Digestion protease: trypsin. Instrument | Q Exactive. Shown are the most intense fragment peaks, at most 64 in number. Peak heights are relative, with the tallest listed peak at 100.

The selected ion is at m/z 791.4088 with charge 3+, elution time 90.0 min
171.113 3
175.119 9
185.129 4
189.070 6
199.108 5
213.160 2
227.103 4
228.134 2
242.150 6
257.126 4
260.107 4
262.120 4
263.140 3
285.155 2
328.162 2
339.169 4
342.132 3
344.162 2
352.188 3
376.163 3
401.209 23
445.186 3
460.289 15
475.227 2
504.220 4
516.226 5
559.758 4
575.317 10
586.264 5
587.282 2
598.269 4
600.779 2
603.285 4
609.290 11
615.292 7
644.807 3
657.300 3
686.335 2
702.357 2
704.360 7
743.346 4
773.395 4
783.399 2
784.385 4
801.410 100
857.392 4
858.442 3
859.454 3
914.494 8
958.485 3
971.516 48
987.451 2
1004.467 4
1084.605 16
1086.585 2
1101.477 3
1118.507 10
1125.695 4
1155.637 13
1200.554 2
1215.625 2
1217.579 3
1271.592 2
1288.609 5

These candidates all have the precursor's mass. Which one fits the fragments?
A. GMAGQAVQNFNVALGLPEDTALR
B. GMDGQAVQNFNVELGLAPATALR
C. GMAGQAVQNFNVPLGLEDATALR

The answer is A, GMAGQAVQNFNVALGLPEDTALR.

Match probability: 0.99
Peak identities:
- 171.113: int. AV
- 175.119: y1
- 185.129: int. AL
- 189.070: b2
- 199.108: int. PE-CO
- 227.103: int. PE
- 228.134: int. VQ
- 242.150: int. ALG
- 257.126: int. AGQ
- 260.107: b3
- 262.120: int. NF
- 285.155: int. NVA
- 328.162: int. AGQA
- 342.132: int. PED
- 376.163: int. NFN
- 401.209: y7^2+
- 445.186: b5
- 460.289: y4
- 475.227: int. NFNV
- 504.220: int. QNFN
- 516.226: b6
- 575.317: y5
- 598.269: b7-NH3
- 615.292: b7
- 704.360: y6
- 743.346: b8
- 783.399: y7-H2O
- 784.385: y7-NH3
- 801.410: y7
- 857.392: b9
- 914.494: y8
- 971.516: y9
- 1004.467: b10
- 1084.605: y10
- 1101.477: b11-NH3
- 1118.507: b11
- 1155.637: y11
- 1200.554: b12-NH3
- 1217.579: b12
- 1271.592: b13-NH3
- 1288.609: b13